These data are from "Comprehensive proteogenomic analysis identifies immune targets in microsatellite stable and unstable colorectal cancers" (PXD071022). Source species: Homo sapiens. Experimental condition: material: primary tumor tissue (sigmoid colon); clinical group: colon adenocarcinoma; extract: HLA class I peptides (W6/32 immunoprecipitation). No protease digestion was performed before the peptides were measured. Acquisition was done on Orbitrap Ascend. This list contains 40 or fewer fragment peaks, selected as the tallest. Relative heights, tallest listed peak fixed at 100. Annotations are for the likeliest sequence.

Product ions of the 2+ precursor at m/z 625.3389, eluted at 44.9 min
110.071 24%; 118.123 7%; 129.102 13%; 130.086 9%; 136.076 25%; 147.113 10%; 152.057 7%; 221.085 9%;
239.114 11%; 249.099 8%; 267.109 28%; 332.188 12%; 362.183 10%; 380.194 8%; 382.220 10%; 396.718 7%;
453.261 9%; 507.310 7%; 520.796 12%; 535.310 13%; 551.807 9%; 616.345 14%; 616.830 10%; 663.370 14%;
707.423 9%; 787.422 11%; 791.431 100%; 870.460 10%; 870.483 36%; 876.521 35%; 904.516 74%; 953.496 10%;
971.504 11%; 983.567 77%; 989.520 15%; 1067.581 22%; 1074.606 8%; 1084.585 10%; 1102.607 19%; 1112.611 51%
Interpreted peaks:
y4 507.310
y6 707.423
y7 870.483
y8 983.567
y9 1112.611
b2 267.109
b3 380.194
b9 1084.585
b2-H2O 249.099
b3-H2O 362.183
a2 239.114
prec-NH3^2+ 616.830
immonium H 110.071
immonium Y 136.076
Putative peptide: HEIYTVGKRF (0.99)
Formula: C58H88N16O15
Cleavages seen: 6 of 9
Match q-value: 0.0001
From protein: Large ribosomal subunit protein uL30 (RPL7, P18124)
Order not fixed by the main ion series: T5-V6, G7-R9